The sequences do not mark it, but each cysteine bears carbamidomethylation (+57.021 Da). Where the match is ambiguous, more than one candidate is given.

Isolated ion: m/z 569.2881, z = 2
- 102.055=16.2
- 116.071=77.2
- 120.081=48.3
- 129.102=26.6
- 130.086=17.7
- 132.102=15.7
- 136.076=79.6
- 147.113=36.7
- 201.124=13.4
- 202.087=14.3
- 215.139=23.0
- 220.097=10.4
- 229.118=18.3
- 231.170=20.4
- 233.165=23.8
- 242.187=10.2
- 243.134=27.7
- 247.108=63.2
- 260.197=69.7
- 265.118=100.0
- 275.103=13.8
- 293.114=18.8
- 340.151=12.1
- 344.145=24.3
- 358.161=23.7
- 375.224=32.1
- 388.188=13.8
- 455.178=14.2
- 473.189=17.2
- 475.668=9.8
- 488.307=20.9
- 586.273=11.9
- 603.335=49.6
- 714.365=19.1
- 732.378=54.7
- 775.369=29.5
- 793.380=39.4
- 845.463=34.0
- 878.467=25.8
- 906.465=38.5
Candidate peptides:
  EYLEDIDLK 0.99
Modified residues: none
Intensity explained: 64%
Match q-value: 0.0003
Order taken from the database: E1-Y2
Interpreted peaks:
102.055  a1
129.102  y1-H2O
130.086  y1-NH3
136.076  immonium Y
147.113  y1
201.124  internal DI-CO
215.139  internal LE-CO
229.118  internal DI
242.187  y2-H2O
243.134  internal LE
260.197  y2
265.118  a2
275.103  b2-H2O
293.114  b2
340.151  internal LED-H2O
344.145  internal DID
358.161  internal LED
375.224  y3
388.188  b3-H2O
473.189  internal EDID
488.307  y4
603.335  y5
714.365  y6-H2O
732.378  y6
845.463  y7

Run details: Species of origin: Homo sapiens. The sample: material: brain microvessels; extract: tryptic peptides (FASP). Proteins were cut into peptides with trypsin. Instrument: Q Exactive HF (fragmentation by HCD).